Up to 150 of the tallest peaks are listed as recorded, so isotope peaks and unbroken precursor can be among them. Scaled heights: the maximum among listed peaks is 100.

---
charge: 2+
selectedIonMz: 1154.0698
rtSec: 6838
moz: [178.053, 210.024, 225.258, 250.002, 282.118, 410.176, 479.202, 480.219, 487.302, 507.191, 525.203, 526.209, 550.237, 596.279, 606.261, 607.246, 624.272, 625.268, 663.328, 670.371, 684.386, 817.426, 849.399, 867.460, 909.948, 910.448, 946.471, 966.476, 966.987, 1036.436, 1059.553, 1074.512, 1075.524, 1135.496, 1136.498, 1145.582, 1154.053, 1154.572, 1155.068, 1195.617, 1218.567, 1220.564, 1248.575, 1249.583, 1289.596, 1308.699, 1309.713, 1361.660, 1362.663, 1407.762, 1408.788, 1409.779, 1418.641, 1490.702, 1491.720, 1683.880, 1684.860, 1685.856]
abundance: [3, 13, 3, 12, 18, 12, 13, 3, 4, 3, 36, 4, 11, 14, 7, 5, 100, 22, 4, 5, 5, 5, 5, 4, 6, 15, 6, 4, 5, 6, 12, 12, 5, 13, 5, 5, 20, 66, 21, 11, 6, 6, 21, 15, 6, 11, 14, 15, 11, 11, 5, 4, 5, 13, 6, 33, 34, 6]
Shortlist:
#1 SGHQDVPAEDVIIEKAEIVEE, high
Mods: none
Formula: C99H159N25O38
Precursor error: -1.2 ppm
Matched intensity: 50%
Protein match: Peptidyl-prolyl cis-trans isomerase (ppiB, Q9I2U9)
Protein positions: 145-165
Species: Pseudomonas aeruginosa
Measured neutral mass: 2306.125 Da
Order taken from the database: S1-H3, P7-D10, K15-E17, V19-E21
Matched peaks: 817.426: y7 | 946.471: y8 | 1059.553: y9 | 1683.880: y15 | 282.118: b3 | 410.176: b4 | 525.203: b5 | 624.272: b6 | 1036.436: b10 | 1135.496: b11 | 1248.575: b12 | 1361.660: b13 | 1490.702: b14 | 909.948: b17++ | 966.476: b18++ | 507.191: b5-H2O | 606.261: b6-H2O | 607.246: b6-NH3 | 596.279: a6 | 480.219: internal-HQDV | 526.209: b5 iso1 | 966.987: b18++ iso1 | 1136.498: b11 iso1 | 1249.583: b12 iso1 | 1362.663: b13 iso1

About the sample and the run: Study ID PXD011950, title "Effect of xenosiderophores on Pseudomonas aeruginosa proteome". The sample under study is from Pseudomonas aeruginosa PAO1. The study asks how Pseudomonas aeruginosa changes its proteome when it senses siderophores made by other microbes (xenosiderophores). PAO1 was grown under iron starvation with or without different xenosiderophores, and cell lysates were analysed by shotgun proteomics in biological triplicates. Recorded for this sample: strain: PAO1; material: cell lysate; medium: iron-starvation medium. Enzyme used for proteolysis: trypsin. Tandem mass spectra were obtained on Q Exactive.